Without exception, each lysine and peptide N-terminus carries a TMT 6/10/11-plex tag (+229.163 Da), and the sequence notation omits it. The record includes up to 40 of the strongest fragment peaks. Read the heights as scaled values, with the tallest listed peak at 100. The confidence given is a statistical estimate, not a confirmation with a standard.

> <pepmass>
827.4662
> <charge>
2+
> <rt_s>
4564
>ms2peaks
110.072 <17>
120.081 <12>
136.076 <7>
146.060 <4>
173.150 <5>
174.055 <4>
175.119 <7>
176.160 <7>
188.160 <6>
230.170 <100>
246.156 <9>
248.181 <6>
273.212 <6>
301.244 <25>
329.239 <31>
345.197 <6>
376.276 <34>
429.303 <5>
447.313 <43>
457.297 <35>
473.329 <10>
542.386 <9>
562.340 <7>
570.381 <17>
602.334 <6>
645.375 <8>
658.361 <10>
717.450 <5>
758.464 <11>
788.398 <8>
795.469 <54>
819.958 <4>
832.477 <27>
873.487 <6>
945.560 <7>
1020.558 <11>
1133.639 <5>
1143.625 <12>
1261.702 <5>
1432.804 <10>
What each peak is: 376.276 [y1 +K]; 447.313 [y2 +A]; 562.340 [y3 +D]; 329.239 [b1 +V]; 457.297 [b2 +Q]; 570.381 [b3 +I]; 717.450 [b4 +F]; 832.477 [b5 +D]; 945.560 [b6 +L]; 645.375 [y4-CH4SO]; 758.464 [y5-CH4SO]; 873.487 [y6-CH4SO]; 1020.558 [y7-CH4SO]; 1133.639 [y8-CH4SO]; 1261.702 [y9-CH4SO]; 1143.625 [b8-CH4SO]; 301.244 [a1]; 429.303 [a2]; 542.386 [a3]; 795.469 [precursor-CH4SO²⁺]; 120.081 [immonium F]; 230.170 [whole tag]
Sequence: VQIFDLM[+15.9949]DAK (prob. 99%)
Modified residues: oxidation on M7
Theoretical neutral mass: 1652.9213 Da
Matched intensity: 78%
Cleavages seen: 9 of 9
Protein match: NEK6-subfamily protein kinase (NEK7, A0A9L0SN37)
Protein positions: 249-258
Taxon: Equus caballus
Measured neutral mass: 1652.918 Da
Order not shown by the fragments: none

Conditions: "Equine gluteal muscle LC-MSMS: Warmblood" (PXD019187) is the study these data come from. Biological source: Equus caballus. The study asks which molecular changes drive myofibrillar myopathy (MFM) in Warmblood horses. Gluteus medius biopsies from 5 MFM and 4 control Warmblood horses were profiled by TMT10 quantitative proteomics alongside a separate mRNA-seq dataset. Recorded for this sample: strain: Warmblood; material: gluteus medius muscle; mixed groups: myofibrillar myopathy and control horses in one TMT10 set; extract: RIPA buffer protein extract, tryptic peptides. Proteins were subjected to digestion with trypsin. Acquired on Q Exactive HF.